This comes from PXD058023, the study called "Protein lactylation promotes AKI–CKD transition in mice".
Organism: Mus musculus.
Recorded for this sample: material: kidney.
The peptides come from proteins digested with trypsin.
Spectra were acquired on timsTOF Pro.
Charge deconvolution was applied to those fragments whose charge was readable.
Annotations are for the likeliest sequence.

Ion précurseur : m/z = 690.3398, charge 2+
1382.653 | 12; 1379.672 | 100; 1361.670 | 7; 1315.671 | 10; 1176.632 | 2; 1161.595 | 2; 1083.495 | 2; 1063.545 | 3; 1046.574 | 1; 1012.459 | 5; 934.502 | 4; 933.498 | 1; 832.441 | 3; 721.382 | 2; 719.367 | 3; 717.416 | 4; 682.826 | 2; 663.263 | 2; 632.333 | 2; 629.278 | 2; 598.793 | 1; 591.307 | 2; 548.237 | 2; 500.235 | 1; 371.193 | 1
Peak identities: 717.416 -> y7, 832.441 -> y8, 1046.574 -> y9, 1161.595 -> y10, 548.237 -> b4, 663.263 -> b5, 1379.672 -> precursor
Hits:
- M[Oxidation]ADK[hydroxyisobutyryl]DGDLIATK (40%)
Observed mass: 1378.665 Da